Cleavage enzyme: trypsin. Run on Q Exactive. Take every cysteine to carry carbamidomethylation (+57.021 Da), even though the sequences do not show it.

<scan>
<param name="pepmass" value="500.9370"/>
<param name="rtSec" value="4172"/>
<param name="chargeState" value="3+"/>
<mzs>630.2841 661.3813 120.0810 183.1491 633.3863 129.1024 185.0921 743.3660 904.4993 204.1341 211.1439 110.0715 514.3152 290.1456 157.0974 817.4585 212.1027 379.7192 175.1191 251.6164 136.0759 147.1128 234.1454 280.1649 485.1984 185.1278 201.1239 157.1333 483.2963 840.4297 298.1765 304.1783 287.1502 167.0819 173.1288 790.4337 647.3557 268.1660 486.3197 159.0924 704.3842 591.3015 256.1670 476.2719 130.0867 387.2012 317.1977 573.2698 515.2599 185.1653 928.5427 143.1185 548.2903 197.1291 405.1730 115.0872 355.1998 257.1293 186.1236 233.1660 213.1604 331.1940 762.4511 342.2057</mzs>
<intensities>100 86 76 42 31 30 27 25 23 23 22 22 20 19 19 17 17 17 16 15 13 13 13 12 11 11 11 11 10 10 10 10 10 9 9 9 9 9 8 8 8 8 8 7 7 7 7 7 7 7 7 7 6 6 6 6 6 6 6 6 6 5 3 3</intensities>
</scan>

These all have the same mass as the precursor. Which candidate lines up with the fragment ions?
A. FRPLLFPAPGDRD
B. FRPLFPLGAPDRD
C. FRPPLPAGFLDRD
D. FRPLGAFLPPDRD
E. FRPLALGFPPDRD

Answer: B
Matched b and y ions: 5 for A, 13 for B, 3 for C, 5 for D and 5 for E.

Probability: 99%
Annotated peaks: 630.2841: y6+ | 661.3813: b5+ | 120.0810: Imm-F | 183.1491: internal PL-CO | 633.3863: a5+ | 743.3660: y7+ | 211.1439: internal PL | 514.3152: b4+ | 290.1456: y2+ | 379.7192: b6++ | 251.6164: y4++ | 485.1984: y4-NH3+ | 840.4297: y8+ | 304.1783: b2+ | 287.1502: b2-NH3+ | 268.1660: internal PLG | 486.3197: a4+ | 573.2698: y5+ | 928.5427: b8+ | 405.1730: y3+ | 331.1940: b5++